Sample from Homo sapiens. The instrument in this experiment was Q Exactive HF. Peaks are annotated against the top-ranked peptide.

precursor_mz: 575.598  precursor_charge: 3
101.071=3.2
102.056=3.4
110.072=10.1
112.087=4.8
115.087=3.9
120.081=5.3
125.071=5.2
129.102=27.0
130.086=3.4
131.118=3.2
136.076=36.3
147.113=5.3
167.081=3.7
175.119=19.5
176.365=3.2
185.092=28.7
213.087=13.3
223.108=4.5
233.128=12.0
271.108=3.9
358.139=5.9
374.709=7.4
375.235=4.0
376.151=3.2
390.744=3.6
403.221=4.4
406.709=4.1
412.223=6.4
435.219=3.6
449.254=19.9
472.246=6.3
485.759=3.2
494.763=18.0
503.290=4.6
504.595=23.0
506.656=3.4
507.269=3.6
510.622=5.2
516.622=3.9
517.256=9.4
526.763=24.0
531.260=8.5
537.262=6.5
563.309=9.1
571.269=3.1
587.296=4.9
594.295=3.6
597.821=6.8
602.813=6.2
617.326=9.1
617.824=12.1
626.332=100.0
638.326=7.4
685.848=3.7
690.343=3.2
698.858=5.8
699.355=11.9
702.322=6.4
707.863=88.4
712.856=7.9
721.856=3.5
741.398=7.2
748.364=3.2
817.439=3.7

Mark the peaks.
175.119: y1, 375.235: y3, 503.290: y4, 741.398: y6, 449.254: y7++, 563.309: y9++, 537.262: y13+++, 213.087: b2, 376.151: b3, 597.821: y10-H3PO4++, 626.332: y11-H3PO4++, 707.863: y12-H3PO4++, 358.139: b3-H2O, 185.092: a2, 101.071: Q immonium, 110.072: H immonium, 112.087: R-NH3 immonium, 136.076: Y immonium

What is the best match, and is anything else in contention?
DPYGS[Phospho]LDRHTQTVR
Estimated probability: 99%